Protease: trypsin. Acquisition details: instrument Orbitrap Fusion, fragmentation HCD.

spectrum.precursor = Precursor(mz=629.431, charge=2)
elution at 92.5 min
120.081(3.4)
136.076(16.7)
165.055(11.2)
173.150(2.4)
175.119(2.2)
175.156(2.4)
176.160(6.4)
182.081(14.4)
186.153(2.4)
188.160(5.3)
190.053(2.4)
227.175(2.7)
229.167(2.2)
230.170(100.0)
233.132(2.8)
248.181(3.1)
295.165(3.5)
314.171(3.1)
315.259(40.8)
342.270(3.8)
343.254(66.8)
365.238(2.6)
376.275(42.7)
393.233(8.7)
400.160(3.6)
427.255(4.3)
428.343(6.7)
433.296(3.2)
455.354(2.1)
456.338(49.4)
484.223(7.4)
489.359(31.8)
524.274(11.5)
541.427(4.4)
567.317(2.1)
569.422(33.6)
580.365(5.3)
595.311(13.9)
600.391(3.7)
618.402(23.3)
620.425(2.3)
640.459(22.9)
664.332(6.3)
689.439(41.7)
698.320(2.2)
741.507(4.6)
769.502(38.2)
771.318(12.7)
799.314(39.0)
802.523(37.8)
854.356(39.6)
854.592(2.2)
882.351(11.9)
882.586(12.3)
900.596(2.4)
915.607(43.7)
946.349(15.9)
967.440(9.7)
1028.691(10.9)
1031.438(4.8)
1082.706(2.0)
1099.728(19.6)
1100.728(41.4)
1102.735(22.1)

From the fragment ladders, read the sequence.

The precursor at m/z 629.431, charge 2+, has a neutral mass of 1256.847 Da.

Here is the y series, read from the C-terminus and starting from water plus a proton (19.018):
y1 376.275: +357.257 = K(+229.16)
y2 489.359: +113.084 = L/I
y3 618.402: +129.043 = E
y4 689.439: +71.037 = A
y5 802.523: +113.084 = L/I
y6 915.607: +113.084 = L/I
From the last y ion to the whole peptide (MH+): 342.25 = L/I with the terminal +229.16

Take a proton (1.007) as the start and read the b series from the N-terminus:
b1 343.254: +342.247 = L/I with the terminal +229.16
b2 456.338: +113.084 = L/I
b3 569.422: +113.084 = L/I
b4 640.459: +71.037 = A
b5 769.502: +129.043 = E
b6 882.586: +113.084 = L/I
Whole peptide (MH+, less water) minus the last b ion: 357.26 = K(+229.16)

Peptide matched to the spectrum: (+229.16)-IILAELK(+229.16), computed mass 1256.847 Da. These steps cannot tell L from I.

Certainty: confident
Assignments:
internal IL 227.175
cleaved tag 230.170
internal LAE 314.171
a1 315.259
b1 343.254
y1 376.275
internal ILAE 427.255
a2 428.343
b2 456.338
y2 489.359
a3 541.427
b3 569.422
y3-H2O 600.391
y3 618.402
p-H2O²⁺ 620.425
b4 640.459
y4 689.439
a5 741.507
b5 769.502
y5 802.523
a6 854.592
b6 882.586
y6 915.607